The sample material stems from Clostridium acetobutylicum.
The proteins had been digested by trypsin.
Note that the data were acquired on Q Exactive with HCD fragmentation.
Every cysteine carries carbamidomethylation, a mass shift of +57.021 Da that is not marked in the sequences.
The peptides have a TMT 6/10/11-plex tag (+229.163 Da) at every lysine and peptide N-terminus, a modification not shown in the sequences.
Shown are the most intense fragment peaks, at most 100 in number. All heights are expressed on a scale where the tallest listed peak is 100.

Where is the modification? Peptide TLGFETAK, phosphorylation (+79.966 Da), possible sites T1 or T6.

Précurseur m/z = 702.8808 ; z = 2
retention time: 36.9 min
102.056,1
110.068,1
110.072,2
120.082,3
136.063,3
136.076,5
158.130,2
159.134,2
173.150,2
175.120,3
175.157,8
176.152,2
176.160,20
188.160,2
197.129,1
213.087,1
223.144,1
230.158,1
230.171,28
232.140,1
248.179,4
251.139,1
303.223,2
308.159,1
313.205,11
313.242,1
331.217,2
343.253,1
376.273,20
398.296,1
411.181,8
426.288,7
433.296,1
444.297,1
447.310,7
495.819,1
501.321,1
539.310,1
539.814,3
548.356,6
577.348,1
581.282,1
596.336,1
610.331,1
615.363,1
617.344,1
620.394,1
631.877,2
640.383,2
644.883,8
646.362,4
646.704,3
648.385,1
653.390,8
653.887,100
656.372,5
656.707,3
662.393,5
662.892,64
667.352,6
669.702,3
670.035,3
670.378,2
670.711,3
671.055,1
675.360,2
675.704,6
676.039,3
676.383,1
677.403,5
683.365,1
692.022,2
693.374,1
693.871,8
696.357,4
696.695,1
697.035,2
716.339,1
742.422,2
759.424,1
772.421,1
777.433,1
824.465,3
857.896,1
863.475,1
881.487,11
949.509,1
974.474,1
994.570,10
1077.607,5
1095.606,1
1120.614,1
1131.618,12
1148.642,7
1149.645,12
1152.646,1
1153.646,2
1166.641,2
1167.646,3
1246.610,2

The site is T1, and the peptide is written T(ph)LGFETAK. Checked against b1 at 411.181, y6 at 881.487 and y7 at 994.570: T1 fits, no fit for T6.

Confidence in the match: very strong, 99%
Interpreted peaks:
mz,ion
653.887,precursor-H3PO4(2+)
230.171,tag ion
376.273,y1
881.487,y6
994.570,y7
693.871,precursor-H2O(2+)
411.181,b1
447.310,y2
426.288,b2-H3PO4
548.356,y3
677.403,y4
824.465,y5
120.082,imm F
759.424,b5-H3PO4
102.056,imm E
581.282,b3
863.475,y6-H2O